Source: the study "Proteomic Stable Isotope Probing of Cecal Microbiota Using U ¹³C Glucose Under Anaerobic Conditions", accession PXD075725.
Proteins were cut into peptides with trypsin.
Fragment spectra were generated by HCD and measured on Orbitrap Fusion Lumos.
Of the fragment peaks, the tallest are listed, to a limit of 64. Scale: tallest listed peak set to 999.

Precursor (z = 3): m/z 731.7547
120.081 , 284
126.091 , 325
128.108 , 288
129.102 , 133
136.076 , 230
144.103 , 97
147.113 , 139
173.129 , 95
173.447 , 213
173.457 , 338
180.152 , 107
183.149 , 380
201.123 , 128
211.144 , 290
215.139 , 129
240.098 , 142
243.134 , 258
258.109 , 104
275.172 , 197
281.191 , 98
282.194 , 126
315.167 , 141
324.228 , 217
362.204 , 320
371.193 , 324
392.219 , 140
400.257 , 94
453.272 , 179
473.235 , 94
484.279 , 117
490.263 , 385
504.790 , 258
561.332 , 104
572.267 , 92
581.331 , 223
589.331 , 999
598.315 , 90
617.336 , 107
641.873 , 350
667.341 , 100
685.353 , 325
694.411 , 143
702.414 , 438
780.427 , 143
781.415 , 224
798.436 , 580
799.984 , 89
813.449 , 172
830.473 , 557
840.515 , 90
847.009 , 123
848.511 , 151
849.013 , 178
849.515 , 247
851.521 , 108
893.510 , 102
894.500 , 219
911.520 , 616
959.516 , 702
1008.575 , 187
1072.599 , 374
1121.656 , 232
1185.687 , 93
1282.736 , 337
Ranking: none found
Observed mass: 2192.242 Da